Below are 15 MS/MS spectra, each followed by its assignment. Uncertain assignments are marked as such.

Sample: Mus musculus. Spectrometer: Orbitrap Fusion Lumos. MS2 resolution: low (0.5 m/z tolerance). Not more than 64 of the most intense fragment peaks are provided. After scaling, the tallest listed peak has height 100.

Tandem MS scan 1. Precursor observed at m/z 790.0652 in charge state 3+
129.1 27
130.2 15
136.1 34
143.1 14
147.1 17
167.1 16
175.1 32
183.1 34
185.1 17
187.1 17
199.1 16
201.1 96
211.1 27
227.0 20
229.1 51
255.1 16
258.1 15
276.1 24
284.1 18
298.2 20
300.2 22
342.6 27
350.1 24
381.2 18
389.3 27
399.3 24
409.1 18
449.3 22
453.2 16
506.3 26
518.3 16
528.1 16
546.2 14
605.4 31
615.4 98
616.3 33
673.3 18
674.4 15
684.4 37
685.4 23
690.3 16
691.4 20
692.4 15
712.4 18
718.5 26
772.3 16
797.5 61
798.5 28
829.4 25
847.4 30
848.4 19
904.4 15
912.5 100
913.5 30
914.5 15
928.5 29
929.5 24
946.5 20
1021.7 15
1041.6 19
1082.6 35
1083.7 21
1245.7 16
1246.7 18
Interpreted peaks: 175.1 y1 +R; 276.1 y2 +T; 389.3 y3 +I; 518.3 y4 +E; 615.4 y5 +P; 229.1 b2 +EV; 691.4 b6; 847.4 b8 +VG; 946.5 b9 +V; 1245.7 b12 +LEG; 684.4 y6-98; 797.5 y7-98; 399.3 y7-98^2; 912.5 y8-98; 1082.6 y10-98; 1021.7 y19-98^2; 211.1 b2-18; 673.3 b6-18; 772.3 b7-18; 829.4 b8-18; 928.5 b9-18; 1041.6 b10-18; 201.1 a2; 616.3 y5 iso1; 798.5 y7-98 iso1; 848.4 b8 iso1; 913.5 y8-98 iso1; 1083.7 y10-98 iso1
Candidate peptides:
  EVLPDHVGVLEGIDLS(ph)PEITR, probability 0.99
Formula: C101H167N26O37P
Monoisotopic mass: 2367.1723 Da
Bonds covered: 10 of 20
Protein's organism: Mus musculus

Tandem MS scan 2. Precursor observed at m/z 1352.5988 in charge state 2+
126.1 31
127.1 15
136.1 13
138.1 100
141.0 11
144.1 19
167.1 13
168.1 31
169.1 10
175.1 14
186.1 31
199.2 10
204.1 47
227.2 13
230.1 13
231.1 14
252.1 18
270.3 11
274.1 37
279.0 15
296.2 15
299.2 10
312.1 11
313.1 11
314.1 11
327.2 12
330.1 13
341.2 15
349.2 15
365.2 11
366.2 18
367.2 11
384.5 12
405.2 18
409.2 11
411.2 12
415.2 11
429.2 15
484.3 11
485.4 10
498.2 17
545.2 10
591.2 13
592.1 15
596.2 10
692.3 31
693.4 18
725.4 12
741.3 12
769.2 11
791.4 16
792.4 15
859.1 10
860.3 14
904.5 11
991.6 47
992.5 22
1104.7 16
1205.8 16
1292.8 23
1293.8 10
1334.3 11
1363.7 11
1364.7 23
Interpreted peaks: no assignments
Candidate peptides: no peptide assigned

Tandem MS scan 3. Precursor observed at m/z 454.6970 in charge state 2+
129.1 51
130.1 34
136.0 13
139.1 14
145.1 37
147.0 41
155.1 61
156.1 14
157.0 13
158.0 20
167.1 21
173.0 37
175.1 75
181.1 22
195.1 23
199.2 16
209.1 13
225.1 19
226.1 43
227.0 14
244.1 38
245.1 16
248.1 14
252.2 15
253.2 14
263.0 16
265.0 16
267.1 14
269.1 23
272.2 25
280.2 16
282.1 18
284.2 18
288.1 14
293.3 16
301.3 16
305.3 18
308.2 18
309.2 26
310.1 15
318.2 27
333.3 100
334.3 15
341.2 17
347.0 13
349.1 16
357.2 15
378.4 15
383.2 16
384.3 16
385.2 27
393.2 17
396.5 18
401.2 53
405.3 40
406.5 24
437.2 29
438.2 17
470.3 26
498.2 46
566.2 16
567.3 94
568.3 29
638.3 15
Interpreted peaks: 175.1 y1 +R; 401.2 y3 +PE; 333.3 y5^2 +PS(ph); 173.0 b2 +AT; 244.1 b3 +A; 341.2 b4 +P; 383.2 y3-18; 470.3 y4-98; 567.3 y5-98; 638.3 y6-98; 155.1 b2-18; 226.1 b3-18; 145.1 a2; 405.3 prec-98^2
Candidate peptides:
  ATAPS(ph)PER, probability 0.55
  TAAPPS(ph)ER, probability 0.40
More than one peptide fits the precursor and some of the fragments.

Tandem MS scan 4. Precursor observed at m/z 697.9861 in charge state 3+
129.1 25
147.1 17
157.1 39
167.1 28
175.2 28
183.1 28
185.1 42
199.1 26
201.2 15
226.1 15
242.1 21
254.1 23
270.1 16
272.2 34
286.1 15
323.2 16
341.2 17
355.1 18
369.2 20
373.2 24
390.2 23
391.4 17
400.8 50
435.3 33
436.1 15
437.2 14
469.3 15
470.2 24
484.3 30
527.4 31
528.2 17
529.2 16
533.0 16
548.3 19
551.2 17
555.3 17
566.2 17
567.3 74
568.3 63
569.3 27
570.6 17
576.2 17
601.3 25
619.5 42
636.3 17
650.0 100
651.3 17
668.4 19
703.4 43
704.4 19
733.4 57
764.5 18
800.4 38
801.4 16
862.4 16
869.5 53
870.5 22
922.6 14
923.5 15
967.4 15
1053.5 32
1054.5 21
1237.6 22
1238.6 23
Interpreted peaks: 175.2 y1 +R; 390.2 y3 +SK; 703.4 y6 +PTD; 967.4 y8 +PS(ph); 484.3 y8^2; 576.2 y10^2 +PS; 1238.6 y11 +S; 668.4 y12^2 +P; 286.1 b3 +MGP; 373.2 b4 +S; 157.1 y1-18; 869.5 y8-98; 435.3 y8-98^2; 527.4 y10-98^2; 1237.6 y12-98; 355.1 b4-18; 923.5 b10-18; 619.5 y12-98^2 or y11^2; 704.4 y6 iso1
Candidate peptides:
  MGPSSSPIPSPSPS(ph)PTDSKR, probability 0.95
Formula: C84H139N24O34PS
Monoisotopic mass: 2090.9344 Da
Bonds covered: 9 of 19
Protein's organism: Mus musculus

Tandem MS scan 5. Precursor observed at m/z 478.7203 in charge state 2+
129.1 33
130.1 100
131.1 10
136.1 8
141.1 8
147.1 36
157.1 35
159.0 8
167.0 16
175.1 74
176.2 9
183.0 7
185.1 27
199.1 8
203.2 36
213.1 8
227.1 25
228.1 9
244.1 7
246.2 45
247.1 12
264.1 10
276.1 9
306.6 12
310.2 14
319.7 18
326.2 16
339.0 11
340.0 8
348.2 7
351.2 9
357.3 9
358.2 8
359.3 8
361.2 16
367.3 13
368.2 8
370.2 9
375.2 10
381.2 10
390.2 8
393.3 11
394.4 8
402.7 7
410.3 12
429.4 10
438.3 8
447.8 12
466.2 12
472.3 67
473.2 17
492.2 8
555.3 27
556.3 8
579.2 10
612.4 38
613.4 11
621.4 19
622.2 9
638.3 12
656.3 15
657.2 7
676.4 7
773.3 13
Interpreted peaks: 147.1 y1 +K; 246.2 y2 +V; 375.2 y3 +E; 472.3 y4 +P; 203.2 b2 +TT; 129.1 y1-18; 555.3 y5-98; 656.3 y6-98; 185.1 b2-18; 175.1 a2; 276.1 a3; 473.2 y4 iso1; 556.3 y5-98 iso1; 657.2 y6-98 iso1
Candidate peptides:
  TTTT(ph)PEVK, probability 0.75
  TTT(ph)TPEVK, probability 0.15
The fragments leave the site open.
Protein's organism: Mus musculus

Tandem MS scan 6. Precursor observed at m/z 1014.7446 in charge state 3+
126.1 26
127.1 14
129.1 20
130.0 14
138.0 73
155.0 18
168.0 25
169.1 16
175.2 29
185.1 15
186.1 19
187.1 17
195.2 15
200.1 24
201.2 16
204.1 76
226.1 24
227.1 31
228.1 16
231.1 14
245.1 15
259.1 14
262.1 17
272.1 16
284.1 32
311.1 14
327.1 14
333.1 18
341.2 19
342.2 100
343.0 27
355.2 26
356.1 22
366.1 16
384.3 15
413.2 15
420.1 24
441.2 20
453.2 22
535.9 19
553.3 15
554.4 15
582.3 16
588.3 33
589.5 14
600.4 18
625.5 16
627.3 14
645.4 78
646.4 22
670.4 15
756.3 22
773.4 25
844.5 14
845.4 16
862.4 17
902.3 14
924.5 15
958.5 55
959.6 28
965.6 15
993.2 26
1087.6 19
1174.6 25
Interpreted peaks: no assignments
Candidate peptides: no confident match

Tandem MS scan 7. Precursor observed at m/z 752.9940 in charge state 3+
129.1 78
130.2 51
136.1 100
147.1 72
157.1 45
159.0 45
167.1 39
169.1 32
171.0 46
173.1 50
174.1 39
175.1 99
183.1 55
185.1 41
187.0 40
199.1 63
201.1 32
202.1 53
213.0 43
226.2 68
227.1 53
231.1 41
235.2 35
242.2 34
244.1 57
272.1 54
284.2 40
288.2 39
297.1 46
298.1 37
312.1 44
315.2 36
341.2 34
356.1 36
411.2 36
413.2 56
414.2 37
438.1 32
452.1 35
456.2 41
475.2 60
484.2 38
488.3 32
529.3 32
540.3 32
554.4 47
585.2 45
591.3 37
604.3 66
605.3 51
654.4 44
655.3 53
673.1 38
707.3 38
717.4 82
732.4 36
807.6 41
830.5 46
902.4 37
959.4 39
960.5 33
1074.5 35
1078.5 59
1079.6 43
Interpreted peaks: 175.1 y1 +R; 312.1 y2 +H; 475.2 y3 +Y; 604.3 y4 +E; 717.4 y5 +L; 830.5 y6 +L; 959.4 y7 +E; 1074.5 y8 +D; 202.1 b2 +NS; 315.2 b3 +I; 136.1 Imm-Y
Candidate peptides:
  NSITEIS(ph)DNEDELLEYHR, probability 0.90
  NSIT(ph)EISDNEDELLEYHR, probability 0.10
The fragments leave the site open.
Formula: C91H142N25O40P
Monoisotopic mass: 2255.9584 Da
Bonds covered: 10 of 17
Protein's organism: Mus musculus

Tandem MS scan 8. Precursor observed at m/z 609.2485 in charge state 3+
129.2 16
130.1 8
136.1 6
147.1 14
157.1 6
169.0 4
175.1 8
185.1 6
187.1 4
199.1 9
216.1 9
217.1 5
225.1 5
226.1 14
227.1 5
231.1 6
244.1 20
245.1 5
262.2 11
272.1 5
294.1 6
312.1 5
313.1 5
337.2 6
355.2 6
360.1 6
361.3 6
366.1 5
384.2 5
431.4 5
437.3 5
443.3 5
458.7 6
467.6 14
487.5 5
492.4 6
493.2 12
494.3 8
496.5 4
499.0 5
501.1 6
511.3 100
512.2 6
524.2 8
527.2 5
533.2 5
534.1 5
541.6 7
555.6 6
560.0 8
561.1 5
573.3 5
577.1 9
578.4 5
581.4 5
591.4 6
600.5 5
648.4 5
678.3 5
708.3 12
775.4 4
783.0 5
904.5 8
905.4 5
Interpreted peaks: 147.1 y1 +K; 262.2 y2 +D; 361.3 y3 +V; 708.3 y6 +MSE; 904.5 y8 +PV; 648.4 y11^2 +SHS(ph); 244.1 b2 +NE; 560.0 b10^2; 129.2 y1-18; 678.3 y13-98^2; 226.1 b2-18; 216.1 a2; 905.4 y8 iso1
Candidate peptides:
  NEESASHS(ph)PVMSEVDK, probability 0.90
  NEESAS(ph)HSPVMSEVDK, probability 0.10
The fragments leave the site open.
Formula: C70H113N20O33PS
Monoisotopic mass: 1824.7237 Da
Bonds covered: 7 of 15
Protein's organism: Mus musculus

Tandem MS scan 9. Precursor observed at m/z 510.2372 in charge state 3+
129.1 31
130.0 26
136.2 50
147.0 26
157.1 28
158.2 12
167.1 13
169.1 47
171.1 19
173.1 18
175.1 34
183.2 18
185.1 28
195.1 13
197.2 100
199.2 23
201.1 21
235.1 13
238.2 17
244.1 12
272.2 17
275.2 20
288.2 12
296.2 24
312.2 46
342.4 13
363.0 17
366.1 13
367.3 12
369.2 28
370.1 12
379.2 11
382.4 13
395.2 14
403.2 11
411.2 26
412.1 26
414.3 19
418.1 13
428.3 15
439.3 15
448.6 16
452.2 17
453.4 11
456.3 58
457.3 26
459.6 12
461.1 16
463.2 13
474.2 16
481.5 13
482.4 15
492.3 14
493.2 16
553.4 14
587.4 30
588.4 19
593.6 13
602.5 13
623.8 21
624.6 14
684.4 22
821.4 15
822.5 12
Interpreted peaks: 175.1 y1 +R; 288.2 y2 +L; 456.3 y4 +PA; 587.4 y5 +M; 821.4 y7 +PH; 411.2 y7^2; 185.1 b2 +SP; 403.2 b8^2; 439.3 y4-17; 167.1 b2-18; 157.1 a2 or y1-18
Candidate peptides:
  SPAS(ph)PTSPHMPALR, probability 0.55
  SPASPTS(ph)PHMPALR, probability 0.35
  SPASPT(ph)SPHMPALR, probability 0.05
The fragments leave the site open.
Protein's organism: Mus musculus

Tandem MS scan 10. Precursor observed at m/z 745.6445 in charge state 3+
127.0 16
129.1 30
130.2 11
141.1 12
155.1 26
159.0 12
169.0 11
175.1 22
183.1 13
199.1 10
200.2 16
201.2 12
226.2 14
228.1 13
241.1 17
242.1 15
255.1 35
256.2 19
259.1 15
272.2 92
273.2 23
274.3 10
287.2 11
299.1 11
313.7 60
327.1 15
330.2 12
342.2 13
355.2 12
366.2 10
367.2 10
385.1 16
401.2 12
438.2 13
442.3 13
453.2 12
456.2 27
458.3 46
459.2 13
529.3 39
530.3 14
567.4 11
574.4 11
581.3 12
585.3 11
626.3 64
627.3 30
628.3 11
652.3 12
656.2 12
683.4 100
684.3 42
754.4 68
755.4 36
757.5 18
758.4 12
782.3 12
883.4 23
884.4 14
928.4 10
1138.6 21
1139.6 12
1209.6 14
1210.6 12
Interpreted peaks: 175.1 y1 +R; 272.2 y2 +P; 401.2 y3 +E; 458.3 y4 +G; 529.3 y5 +A; 626.3 y6 +P; 313.7 y6^2; 683.4 y7 +G; 342.2 y7^2; 754.4 y8 +A; 883.4 y9 +E; 442.3 y9^2; 129.1 b2 +GA; 200.2 b3 +A; 287.2 b4 +S; 928.4 b11; 255.1 y2-17; 1138.6 y12-98; 1209.6 y13-98; 652.3 b9-18; 459.2 y4 iso1; 530.3 y5 iso1; 627.3 y6 iso1; 684.3 y7 iso1; 755.4 y8 iso1; 884.4 y9 iso1; 1139.6 y12-98 iso1; 1210.6 y13-98 iso1
Candidate peptides:
  GAASGPSAAEEAGS(ph)EEAGPAGEPR, probability 0.95
Formula: C86H136N27O41P
Monoisotopic mass: 2233.9125 Da
Bonds covered: 13 of 23
Protein's organism: Mus musculus

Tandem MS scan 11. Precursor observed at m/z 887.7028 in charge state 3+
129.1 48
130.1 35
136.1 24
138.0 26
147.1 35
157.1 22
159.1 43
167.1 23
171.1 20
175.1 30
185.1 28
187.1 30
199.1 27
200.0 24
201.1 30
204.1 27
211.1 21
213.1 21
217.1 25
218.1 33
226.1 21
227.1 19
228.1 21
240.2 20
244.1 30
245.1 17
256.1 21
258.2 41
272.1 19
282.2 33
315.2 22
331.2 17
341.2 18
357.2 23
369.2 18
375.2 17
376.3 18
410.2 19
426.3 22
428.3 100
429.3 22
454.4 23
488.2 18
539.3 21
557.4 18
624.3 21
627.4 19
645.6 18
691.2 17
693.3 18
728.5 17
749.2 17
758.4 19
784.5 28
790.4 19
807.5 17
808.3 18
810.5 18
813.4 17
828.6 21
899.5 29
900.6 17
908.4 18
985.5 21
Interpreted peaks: no assignments
Candidate peptides: unidentified

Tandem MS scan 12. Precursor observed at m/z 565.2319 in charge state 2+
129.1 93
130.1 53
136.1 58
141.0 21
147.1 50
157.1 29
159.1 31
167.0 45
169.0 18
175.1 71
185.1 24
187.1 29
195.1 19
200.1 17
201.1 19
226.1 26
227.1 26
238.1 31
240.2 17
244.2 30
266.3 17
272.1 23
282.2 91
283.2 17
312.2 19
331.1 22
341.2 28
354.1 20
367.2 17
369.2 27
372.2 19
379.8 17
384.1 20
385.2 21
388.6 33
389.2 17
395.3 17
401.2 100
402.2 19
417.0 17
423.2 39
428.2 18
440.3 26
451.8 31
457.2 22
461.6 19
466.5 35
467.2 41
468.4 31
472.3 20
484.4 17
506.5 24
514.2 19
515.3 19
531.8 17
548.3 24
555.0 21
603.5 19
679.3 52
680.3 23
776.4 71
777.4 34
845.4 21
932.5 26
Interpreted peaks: 175.1 y1 +R; 401.2 y3 +PE; 679.3 y5 +DY; 776.4 y6 +P; 388.6 y6^2; 472.3 y7^2 +S(ph); 187.1 b2 +VS; 354.1 b3 +S(ph); 157.1 y1-18; 845.4 y7-98; 169.0 b2-18; 548.3 b5-18; 159.1 a2; 423.2 y7-98^2 or a4; 136.1 Imm-Y; 402.2 y3 iso1; 680.3 y5 iso1; 777.4 y6 iso1
Candidate peptides:
  VSS(ph)PDYPER, probability 0.99
Formula: C45H69N12O20P
Monoisotopic mass: 1128.4489 Da
Bonds covered: 5 of 8
Protein's organism: Mus musculus

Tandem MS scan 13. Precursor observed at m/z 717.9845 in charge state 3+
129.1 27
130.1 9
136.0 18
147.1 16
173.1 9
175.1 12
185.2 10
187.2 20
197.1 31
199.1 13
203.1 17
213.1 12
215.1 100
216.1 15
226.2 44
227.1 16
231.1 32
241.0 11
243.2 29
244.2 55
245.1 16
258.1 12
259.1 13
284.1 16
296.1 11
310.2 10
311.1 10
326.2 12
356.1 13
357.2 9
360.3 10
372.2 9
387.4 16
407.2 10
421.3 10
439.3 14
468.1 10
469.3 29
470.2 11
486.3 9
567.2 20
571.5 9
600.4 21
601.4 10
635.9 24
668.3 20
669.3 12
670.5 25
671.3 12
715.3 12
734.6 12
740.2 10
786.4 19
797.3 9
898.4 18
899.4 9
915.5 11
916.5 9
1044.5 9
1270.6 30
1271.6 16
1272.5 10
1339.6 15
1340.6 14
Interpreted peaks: 147.1 y1 +K; 244.2 y2 +P; 372.2 y3 +K; 469.3 y4 +P; 600.4 y5 +M; 786.4 y7 +AD; 915.5 y8 +E; 1044.5 y9 +E; 243.2 b2 +EI; 226.2 y2-18; 898.4 y8-17; 439.3 b4-18; 215.1 a2; 670.5 b12-98^2 or y12-98^2; 715.3 b6 or y6; 1339.6 b12-98 or y12-98; 470.2 y4 iso1; 601.4 y5 iso1; 899.4 y8-17 iso1
Candidate peptides:
  EIITEEPS(ph)EEEADMPKPK, probability 0.95
Formula: C88H143N20O38PS
Monoisotopic mass: 2150.9330 Da
Bonds covered: 9 of 17
Protein's organism: Mus musculus

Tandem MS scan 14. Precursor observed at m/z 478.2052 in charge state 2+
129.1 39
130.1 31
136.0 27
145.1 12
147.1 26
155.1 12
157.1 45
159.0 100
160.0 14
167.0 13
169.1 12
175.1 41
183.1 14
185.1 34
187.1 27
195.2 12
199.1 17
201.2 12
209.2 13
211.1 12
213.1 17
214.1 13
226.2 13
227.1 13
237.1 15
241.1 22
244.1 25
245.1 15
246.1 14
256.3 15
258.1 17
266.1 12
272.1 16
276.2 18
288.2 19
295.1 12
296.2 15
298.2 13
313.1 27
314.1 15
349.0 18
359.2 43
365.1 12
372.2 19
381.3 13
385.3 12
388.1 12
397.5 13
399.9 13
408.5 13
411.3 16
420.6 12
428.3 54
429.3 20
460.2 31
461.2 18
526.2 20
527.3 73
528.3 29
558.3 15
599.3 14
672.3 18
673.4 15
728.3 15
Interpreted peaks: 175.1 y1 +R; 359.2 y3 +PS; 526.2 y4 +S(ph); 145.1 b2 +GS; 157.1 y1-18; 428.3 y4-98; 527.3 y5-98; 159.0 Imm-W; 528.3 y5-98 iso1
Candidate peptides:
  GSWVS(ph)PSR, probability 0.99
Formula: C38H59N12O15P
Monoisotopic mass: 954.3960 Da
Bonds covered: 4 of 7
Protein's organism: Mus musculus

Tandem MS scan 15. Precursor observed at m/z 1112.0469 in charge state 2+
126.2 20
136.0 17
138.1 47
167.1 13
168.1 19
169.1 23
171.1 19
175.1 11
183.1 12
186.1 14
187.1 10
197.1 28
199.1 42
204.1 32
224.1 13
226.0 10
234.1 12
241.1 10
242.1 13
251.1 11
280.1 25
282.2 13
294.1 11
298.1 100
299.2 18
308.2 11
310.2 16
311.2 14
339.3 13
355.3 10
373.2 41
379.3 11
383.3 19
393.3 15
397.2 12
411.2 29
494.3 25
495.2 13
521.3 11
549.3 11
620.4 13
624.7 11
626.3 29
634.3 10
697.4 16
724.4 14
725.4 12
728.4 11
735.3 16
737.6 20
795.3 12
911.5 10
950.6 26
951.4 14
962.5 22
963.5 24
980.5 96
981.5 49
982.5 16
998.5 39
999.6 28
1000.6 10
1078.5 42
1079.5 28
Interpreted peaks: 175.1 y1 +R; 373.2 y3 +PT; 724.4 y6 +PSS(ph); 795.3 y7 +A; 981.5 y8 +W; 1078.5 y9 +P; 199.1 b2 +TP; 298.1 b3 +V; 411.2 b4 +L; 355.3 y3-18; 626.3 y6-98; 697.4 y7-98; 980.5 y9-98; 280.1 b3-18; 393.3 b4-18; 634.3 b7-18; 171.1 a2; 383.3 a4; 982.5 y8 iso1; 1079.5 y9 iso1
Candidate peptides:
  TPVLPSGPPIADPWAPSS(ph)PTR, probability 0.85
  TPVLPSGPPIADPWAPS(ph)SPTR, probability 0.10
The fragments leave the site open.
Formula: C98H152N25O32P
Monoisotopic mass: 2222.0773 Da
Bonds covered: 9 of 20
Protein's organism: Mus musculus